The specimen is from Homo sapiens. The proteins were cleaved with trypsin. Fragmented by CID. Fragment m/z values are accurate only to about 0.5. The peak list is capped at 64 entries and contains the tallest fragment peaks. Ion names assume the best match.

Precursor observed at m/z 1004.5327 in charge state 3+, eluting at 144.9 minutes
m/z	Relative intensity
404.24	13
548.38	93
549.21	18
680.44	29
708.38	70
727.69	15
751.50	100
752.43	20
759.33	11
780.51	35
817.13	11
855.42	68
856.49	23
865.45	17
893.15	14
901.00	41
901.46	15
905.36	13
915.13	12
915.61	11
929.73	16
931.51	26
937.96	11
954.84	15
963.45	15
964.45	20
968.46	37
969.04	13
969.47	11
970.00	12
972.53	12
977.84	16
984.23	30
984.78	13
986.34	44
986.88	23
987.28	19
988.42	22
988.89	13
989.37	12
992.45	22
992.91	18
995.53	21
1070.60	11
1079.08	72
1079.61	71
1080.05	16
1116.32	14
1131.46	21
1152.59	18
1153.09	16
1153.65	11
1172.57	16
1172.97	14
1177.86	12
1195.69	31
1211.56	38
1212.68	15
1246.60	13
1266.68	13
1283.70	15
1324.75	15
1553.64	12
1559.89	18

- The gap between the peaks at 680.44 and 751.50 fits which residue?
  For a gap of 71.06, the match is alanine (A), with residue mass 71.04.

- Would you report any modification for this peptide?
  Yes. To report: a TMTpro tag on the N-terminus, oxidation on M17, carbamidomethylation on C18 and a TMTpro tag on K20.

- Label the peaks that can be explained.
  751.50  b4
548.38  y2
1079.08  b16++
708.38  y3
855.42  y4
901.00  b13++
1211.56  y7
968.46  y5
780.51  b11++
1195.69  b8
680.44  b3
856.49  y4 M+1
995.53  b6
752.43  b4 M+1
1152.59  b17++
1559.89  b11
549.21  y2 M+1
865.45  y11++
1324.75  y8
1212.68  y7 M+1
404.24  b1

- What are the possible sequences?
  (tmtpro)-VYLAPFSLSNYQLDQLM(ox)C(cam)PK(tmtpro)
Confidence: 99%
Close rivals: n/a

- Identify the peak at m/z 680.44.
  Peak at m/z 680.44, assigned b3: the first 3 residues (VYL), charge 1+.

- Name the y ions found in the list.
  y2, y3, y4, y5, y7, y8 and y11.

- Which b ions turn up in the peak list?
  b1, b3, b4, b6, b8, b11, b13, b16 and b17.